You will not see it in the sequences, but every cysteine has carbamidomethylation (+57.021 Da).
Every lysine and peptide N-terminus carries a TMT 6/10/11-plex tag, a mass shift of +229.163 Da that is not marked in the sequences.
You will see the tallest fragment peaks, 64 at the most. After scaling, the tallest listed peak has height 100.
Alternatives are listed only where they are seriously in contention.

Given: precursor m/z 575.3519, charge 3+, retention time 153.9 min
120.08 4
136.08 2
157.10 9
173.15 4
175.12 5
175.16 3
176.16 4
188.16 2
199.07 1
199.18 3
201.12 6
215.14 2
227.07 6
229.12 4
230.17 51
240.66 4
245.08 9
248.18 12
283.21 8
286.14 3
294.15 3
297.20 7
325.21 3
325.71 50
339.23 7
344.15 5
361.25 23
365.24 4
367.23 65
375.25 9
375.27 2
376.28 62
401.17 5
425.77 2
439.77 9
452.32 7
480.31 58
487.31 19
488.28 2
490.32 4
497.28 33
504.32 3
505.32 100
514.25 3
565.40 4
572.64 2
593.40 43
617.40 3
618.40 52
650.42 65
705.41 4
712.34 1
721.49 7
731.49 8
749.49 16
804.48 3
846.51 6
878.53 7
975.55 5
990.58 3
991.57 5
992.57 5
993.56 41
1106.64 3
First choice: HLLGVEDLLQ(+0.98)K
Match confidence: confident, 99%
Also possible: none in contention
Mods: deamidation on Q10
Error: +3.1 ppm
Matched intensity: 87%
Annotation:
157.10  internal GV
201.12  internal VE-CO
227.07  internal ED-H2O
229.12  internal VE
230.17  whole tag
240.66  b2^2+
245.08  internal ED
286.14  internal GVE
297.20  b3^2+
325.71  b4^2+
339.23  a1
344.15  internal VED
367.23  b1
375.25  b5^2+
376.28  y1
401.17  internal GVED
439.77  b6^2+
452.32  a2
480.31  b2
487.31  y2-H2O
488.28  y6^2+
497.28  b7^2+
505.32  y2
565.40  a3
593.40  b3
618.40  y3
650.42  b4
721.49  a5
731.49  y4
749.49  b5
846.51  y5
878.53  b6
975.55  y6
993.56  b7
1106.64  b8

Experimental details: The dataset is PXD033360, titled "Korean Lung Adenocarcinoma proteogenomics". The sample was prepared from Homo sapiens. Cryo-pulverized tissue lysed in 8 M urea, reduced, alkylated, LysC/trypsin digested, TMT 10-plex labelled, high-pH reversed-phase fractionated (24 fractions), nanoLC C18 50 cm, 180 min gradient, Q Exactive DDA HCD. The sample: material: lung tissue; clinical group: never-smoker lung adenocarcinoma without EGFR or ALK alteration; extract: tryptic peptides, high-pH reversed-phase fraction, global proteome; fraction: 5. Enzyme used for proteolysis: trypsin. Note that the data were acquired on Q Exactive with HCD fragmentation.